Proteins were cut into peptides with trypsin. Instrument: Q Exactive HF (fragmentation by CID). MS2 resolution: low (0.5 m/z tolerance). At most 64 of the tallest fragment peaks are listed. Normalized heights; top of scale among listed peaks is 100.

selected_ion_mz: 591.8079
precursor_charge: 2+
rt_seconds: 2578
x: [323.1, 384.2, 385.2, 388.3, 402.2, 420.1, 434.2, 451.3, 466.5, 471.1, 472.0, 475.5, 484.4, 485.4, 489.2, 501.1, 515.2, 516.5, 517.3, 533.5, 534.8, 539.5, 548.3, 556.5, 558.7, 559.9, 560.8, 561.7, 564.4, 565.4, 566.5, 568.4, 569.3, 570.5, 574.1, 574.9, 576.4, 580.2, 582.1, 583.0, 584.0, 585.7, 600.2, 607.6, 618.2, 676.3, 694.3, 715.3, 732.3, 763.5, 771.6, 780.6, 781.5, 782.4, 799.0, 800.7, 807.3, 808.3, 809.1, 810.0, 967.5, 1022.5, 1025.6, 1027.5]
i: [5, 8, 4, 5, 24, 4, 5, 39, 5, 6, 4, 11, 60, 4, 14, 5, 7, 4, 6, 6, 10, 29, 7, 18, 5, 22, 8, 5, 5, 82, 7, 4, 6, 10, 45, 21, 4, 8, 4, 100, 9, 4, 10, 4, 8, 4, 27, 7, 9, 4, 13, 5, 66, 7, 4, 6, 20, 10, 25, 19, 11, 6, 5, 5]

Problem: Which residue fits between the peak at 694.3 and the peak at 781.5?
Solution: Gap 87.2: serine (S), residue mass 87.0.

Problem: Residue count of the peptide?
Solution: Its length is 7 residues.

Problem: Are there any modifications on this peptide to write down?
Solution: Yes, modified as follows: a TMTpro tag on K7.

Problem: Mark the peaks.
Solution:
451.3	y1
565.4	y2
694.3	y3
781.5	y4
967.5	y5
484.4	y5(2+)
534.8	y6(2+)
402.2	b3
489.2	b4
618.2	b5
732.3	b6
434.2	y1-NH3
548.3	y2-NH3
763.5	y4-H2O
475.5	y5-H2O(2+)
384.2	b3-H2O
471.1	b4-H2O
600.2	b5-H2O
715.3	b6-NH3
583.0	prec-H2O(2+)
566.5	y2 iso1
782.4	y4 iso1

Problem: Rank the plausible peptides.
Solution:
#1 NTWSENK[TMTpro], 0.99

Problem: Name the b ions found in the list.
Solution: b3, b4, b5 and b6.

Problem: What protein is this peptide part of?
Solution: Proline-rich protein PRCC (PRCC, Q92733), residues 473 to 479.